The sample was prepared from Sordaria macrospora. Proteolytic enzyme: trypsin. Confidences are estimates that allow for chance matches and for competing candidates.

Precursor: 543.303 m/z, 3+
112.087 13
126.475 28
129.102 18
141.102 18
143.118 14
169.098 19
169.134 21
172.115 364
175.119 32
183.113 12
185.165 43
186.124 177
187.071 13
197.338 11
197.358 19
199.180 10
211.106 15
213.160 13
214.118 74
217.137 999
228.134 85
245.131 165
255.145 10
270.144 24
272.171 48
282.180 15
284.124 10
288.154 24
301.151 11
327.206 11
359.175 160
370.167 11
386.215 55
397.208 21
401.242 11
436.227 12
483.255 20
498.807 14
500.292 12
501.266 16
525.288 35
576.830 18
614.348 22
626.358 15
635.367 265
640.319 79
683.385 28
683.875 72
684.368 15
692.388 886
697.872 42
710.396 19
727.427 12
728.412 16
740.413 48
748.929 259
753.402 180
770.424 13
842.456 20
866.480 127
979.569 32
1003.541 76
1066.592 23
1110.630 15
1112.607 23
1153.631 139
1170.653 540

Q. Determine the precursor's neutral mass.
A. 1626.887 Da; that is (m/z − 1.00728) times 3.

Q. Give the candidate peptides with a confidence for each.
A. MLNVSSLIIDRNPR
How sure: 0.99
Alternative assignments: n/a

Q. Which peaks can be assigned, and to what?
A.
112.087,Imm-R-NH3
175.119,y1
186.124,int. NV-CO
214.118,int. NV
217.137,a2
228.134,int. LN
245.131,b2
255.145,y2-NH3
270.144,int. SSL-H2O
272.171,y2
288.154,int. SSL
301.151,int. NVS
359.175,b3
386.215,y3
525.288,y4-NH3
576.830,y10-H2O++
626.358,y11-H2O++
635.367,y11++
640.319,y5-NH3
683.385,y12-H2O++
683.875,y12-NH3++
692.388,y12++
740.413,y13-NH3++
748.929,y13++
753.402,y6-NH3
770.424,y6
866.480,y7-NH3
979.569,y8-NH3
1066.592,y9-NH3
1153.631,y10-NH3
1170.653,y10

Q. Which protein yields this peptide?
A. FAD/NAD(P)-binding domain-containing protein (SMACR_05687, A0A8S8ZW16), residues 240 to 253.